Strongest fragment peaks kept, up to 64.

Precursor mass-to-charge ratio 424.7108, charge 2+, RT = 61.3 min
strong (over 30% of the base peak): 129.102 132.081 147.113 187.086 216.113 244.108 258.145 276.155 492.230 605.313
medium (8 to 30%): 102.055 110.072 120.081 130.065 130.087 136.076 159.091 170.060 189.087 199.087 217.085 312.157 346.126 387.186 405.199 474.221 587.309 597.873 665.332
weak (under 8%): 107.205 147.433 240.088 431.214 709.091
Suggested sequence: GWISEEK, 99%
Modified residues: none
Calculated monoisotopic mass: 847.4076 Da
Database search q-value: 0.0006
Protein: Cytochrome oxidase assembly protein SHY1 (SHY1, P53266)
Protein's organism: Saccharomyces cerevisiae
Neutral mass: 847.407 Da
Explained peaks: Imm-E = 102.055, y1-H2O = 129.102, y1-NH3 = 130.087, y1 = 147.113, Imm-W = 159.091, a2 = 216.113, b2 = 244.108, y2-H2O = 258.145, y2 = 276.155, internal-SEE = 346.126, y3-H2O = 387.186, y3 = 405.199, y4-H2O = 474.221, y4 = 492.230, y5-H2O = 587.309, y5 = 605.313

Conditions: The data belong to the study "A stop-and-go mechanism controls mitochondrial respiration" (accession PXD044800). Species sampled: Saccharomyces cerevisiae. The sample: material: mitochondria. Proteins were subjected to digestion with trypsin. Analysis was carried out on Orbitrap Exploris 480.